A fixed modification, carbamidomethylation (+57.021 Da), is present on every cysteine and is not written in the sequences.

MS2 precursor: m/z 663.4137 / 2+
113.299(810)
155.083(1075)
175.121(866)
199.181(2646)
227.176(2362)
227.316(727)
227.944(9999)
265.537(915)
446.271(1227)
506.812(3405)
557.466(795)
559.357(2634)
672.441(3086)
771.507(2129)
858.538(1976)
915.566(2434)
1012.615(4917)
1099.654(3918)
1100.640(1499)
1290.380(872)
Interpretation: LLSPGSVLLLSAR
Probability: 0.99
Modifications: none
Chemical formula: C60H108N16O17
Share of listed intensity explained: 68%
Bond coverage: 9 of 12
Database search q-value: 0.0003
Measured neutral mass: 1324.813 Da
Order not fixed by the main ion series: L10-A12
Fragment matches:
155.08  internal PG
175.12  y1
199.18  a2
227.18  b2
446.27  y4
506.81  y10(2+)
559.36  y5
672.44  y6
771.51  y7
858.54  y8
915.57  y9
1012.62  y10
1099.65  y11

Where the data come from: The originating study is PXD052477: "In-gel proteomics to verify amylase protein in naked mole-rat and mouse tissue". Species listed for the study: Mus musculus and Heterocephalus glaber. Recorded for this sample: extract: in-gel tryptic digest. Enzyme used for proteolysis: trypsin. Fragmentation by HCD; spectra measured on Orbitrap Exploris 480.